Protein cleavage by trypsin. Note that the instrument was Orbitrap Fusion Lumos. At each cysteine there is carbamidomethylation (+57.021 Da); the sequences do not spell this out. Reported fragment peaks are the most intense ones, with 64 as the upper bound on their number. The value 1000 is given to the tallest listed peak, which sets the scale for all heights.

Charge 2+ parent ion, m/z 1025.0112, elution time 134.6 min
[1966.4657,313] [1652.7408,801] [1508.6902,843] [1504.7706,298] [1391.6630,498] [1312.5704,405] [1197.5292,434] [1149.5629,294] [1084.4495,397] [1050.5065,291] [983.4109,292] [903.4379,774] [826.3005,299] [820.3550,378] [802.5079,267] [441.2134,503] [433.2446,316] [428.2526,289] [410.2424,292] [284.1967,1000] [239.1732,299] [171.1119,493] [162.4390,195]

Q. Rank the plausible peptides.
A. VALIGSPVDLTYTYDHLGD
Confidence: 99%
Other candidates: -

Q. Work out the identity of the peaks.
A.
171.1119  b2
284.1967  b3
441.2134  y4
820.3550  y7
983.4109  y8
1084.4495  y9
1197.5292  y10
1312.5704  y11
1508.6902  y13
1652.7408  y15

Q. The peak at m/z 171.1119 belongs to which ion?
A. The peak at m/z 171.1119 is b2: the first 2 residues (VA), charge 1+.

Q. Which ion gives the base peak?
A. Peak m/z 284.1967 -> b3: the first 3 residues (VAL), charge 1+.

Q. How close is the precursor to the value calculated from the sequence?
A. Calc. m/z 1025.0124, error -1.2 ppm.

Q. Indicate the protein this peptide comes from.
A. NADH-ubiquinone oxidoreductase 75 kDa subunit, mitochondrial (NDUFS1, P28331), residues 429 to 447.